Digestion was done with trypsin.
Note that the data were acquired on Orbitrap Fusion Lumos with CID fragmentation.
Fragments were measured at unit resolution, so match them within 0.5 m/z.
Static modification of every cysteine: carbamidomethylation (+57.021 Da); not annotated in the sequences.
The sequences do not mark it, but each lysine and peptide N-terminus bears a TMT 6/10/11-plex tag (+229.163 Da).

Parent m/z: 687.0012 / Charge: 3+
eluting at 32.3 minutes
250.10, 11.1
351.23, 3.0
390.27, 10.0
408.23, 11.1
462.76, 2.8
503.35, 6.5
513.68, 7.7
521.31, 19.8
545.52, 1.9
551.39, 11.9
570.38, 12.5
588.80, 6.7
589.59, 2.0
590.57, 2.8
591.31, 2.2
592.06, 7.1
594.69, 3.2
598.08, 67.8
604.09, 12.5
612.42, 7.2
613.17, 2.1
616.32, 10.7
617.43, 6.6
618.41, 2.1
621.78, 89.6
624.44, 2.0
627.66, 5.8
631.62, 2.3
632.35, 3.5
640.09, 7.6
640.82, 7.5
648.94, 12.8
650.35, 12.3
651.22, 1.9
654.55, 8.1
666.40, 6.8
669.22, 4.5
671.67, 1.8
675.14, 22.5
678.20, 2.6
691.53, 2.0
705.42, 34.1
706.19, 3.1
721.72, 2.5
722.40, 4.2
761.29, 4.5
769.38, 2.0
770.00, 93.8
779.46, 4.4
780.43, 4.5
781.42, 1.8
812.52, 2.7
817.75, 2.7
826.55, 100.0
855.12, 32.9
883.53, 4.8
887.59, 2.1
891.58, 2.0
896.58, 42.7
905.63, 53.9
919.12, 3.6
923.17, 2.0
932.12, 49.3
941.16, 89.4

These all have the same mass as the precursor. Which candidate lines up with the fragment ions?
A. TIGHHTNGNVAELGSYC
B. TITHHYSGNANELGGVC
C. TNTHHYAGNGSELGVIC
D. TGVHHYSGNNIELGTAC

Candidate D: TGVHHYSGNNIELGTAC. Matched b and y ions per candidate: 3 for A, 3 for B, 2 for C and 16 for D.

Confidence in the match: firm
Assigned peaks:
y2: 250.10
y3: 351.23
y4-H2O: 390.27
y4: 408.23
y5-H2O: 503.35
y5: 521.31
b13³⁺: 551.39
b14³⁺: 570.38
b9²⁺: 592.06
b15³⁺: 604.09
b4: 624.44
y6-H2O: 632.35
b10²⁺: 648.94
y6: 650.35
y6+i: 651.22
b11²⁺: 705.42
b12²⁺: 770.00
b13²⁺: 826.55
b14²⁺: 855.12
b15-H2O²⁺ or a6: 896.58
b15²⁺: 905.63
b16-H2O²⁺: 932.12
b16²⁺: 941.16